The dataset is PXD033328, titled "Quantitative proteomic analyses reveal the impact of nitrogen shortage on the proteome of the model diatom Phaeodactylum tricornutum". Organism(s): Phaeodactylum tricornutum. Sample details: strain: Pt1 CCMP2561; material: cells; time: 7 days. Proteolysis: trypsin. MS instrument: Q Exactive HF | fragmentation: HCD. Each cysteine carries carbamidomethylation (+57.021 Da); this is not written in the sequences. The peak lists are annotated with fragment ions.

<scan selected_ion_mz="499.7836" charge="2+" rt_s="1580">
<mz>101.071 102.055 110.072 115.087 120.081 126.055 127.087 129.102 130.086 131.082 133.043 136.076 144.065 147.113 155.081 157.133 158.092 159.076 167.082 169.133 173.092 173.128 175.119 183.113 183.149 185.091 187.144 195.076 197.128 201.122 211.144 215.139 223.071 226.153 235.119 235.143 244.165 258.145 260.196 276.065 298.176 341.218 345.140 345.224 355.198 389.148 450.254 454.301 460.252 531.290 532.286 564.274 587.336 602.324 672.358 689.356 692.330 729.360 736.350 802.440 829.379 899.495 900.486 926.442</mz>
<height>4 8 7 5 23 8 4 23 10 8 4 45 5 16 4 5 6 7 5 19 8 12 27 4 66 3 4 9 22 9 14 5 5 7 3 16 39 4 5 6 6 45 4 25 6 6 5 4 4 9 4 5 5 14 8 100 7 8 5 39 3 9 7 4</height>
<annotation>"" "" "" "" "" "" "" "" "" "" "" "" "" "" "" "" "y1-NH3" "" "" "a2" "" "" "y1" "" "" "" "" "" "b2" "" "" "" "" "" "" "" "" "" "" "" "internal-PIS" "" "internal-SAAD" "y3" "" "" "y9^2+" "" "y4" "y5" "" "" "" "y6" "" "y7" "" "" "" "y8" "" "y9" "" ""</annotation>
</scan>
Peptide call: VPISAADVAR (99%)
Modifications: none | Calculated monoisotopic mass: 997.5556 Da | Precursor error: -3.0 ppm | Matched intensity: 35% | Bond coverage: 8 of 9 | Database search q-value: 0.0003 | Source protein: ribose-phosphate diphosphokinase (PTTT1_LOCUS5189, A0A8J9X026) | Protein positions: 3-12 | Organism: Phaeodactylum tricornutum | Measured neutral mass: 997.553 Da